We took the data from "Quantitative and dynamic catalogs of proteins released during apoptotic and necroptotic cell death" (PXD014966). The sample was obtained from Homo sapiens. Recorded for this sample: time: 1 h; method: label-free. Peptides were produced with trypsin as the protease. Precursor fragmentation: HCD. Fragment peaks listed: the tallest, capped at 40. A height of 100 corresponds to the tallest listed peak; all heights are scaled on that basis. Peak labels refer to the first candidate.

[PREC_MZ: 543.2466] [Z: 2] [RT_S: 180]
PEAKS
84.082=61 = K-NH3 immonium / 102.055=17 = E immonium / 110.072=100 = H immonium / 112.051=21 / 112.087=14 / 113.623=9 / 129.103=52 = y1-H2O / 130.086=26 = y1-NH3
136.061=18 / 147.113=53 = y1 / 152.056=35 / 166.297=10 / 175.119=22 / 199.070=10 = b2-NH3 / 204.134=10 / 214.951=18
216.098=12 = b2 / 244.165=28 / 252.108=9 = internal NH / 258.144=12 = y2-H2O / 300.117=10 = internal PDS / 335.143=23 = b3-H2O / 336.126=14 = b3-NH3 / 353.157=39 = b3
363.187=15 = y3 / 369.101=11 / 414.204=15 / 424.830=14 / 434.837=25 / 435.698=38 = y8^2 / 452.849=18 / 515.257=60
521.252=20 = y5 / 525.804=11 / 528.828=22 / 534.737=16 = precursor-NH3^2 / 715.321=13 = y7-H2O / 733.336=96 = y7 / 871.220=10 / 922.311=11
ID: TNHPDSASEK (99%)
Chemical formula: C43H68N14O19
Matched intensity: 62%
Backbone bonds with an ion: 5 of 9
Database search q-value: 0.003
Protein match: Spindle and kinetochore-associated protein 2 (SKA2, Q8WVK7)
Protein positions: 32-41
Species: Homo sapiens
Neutral mass: 1084.479 Da
Order not fixed by the main ion series: T1-N2, P4-D5, S6-A7, S8-E9